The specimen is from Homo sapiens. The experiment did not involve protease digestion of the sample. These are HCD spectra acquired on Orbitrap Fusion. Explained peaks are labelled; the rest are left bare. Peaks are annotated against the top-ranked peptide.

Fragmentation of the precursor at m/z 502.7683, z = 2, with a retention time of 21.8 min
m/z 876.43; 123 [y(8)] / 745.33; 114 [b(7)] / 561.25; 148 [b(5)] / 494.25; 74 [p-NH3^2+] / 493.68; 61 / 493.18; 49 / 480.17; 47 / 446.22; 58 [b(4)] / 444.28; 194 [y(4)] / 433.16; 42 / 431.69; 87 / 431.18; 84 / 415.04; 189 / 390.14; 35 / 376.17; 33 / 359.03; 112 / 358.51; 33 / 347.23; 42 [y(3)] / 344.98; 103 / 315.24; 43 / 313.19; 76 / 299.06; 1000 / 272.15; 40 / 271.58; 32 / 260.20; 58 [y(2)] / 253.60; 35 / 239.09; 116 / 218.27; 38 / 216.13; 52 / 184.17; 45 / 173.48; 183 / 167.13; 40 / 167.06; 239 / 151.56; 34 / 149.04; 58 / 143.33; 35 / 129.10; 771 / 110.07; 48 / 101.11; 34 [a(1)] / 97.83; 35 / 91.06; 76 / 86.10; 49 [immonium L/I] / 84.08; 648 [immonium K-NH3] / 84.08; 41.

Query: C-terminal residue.
L/I = leucine or isoleucine.

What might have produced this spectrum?
KTSEDPSKL
How sure: almost certain

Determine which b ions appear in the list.
b4, b5 and b7.

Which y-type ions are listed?
y2, y3, y4 and y8.

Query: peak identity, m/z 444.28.
m/z 444.28 = y(4); the last 4 residues (PSKL), charge 1+.